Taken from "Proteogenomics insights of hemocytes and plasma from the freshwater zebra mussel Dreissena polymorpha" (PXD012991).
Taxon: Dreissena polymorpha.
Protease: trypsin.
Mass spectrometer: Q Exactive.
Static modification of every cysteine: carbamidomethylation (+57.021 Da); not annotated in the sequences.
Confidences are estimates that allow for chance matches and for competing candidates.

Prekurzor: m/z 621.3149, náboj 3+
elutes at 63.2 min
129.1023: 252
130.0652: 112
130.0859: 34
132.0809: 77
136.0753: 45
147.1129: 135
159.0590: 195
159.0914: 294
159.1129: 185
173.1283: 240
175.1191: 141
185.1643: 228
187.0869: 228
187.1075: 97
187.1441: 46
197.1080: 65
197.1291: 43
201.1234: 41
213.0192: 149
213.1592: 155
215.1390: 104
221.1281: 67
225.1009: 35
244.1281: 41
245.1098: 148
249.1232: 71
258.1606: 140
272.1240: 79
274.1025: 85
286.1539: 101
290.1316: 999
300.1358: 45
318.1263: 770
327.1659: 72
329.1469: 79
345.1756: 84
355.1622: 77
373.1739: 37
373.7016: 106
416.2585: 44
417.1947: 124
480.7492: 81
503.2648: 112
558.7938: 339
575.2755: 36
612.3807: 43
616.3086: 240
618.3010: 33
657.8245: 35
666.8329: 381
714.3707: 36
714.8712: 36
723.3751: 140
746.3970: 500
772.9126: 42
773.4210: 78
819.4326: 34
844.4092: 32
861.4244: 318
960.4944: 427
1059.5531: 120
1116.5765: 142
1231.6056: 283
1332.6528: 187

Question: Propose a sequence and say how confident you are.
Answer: {"MWVLTN[Deamidated]GVVDSRPCVK": "99%"}

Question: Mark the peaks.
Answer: 129.10 is y1-H2O, 130.09 is y1-NH3, 147.11 is y1, 159.09 is immonium W, 185.16 is internal-VL-CO, 187.14 is internal-LT-CO, 197.13 is internal-LT-H2O, 213.16 is internal-VL, 215.14 is internal-LT, 258.16 is internal-WV-CO, 272.12 is internal-N[Deamidated]GV, 274.10 is internal-TN[Deamidated]G, 286.15 is internal-WV, 290.13 is a2, 318.13 is b2, 373.17 is internal-TN[Deamidated]GV, 373.70 is y6++, 417.19 is b3, 480.75 is y8++, 503.26 is y4, 558.79 is y10++, 616.31 is y11++, 657.82 is y12-H2O++, 666.83 is y12++, 714.37 is y13-H2O++, 714.87 is y13-H2O++ M+1, 723.38 is y13++, 746.40 is y6, 772.91 is y14++, 773.42 is y14++ M+1, 861.42 is y7, 960.49 is y8, 1059.55 is y9, 1116.58 is y10, 1231.61 is y11, 1332.65 is y12

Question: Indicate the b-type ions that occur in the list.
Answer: b2 and b3.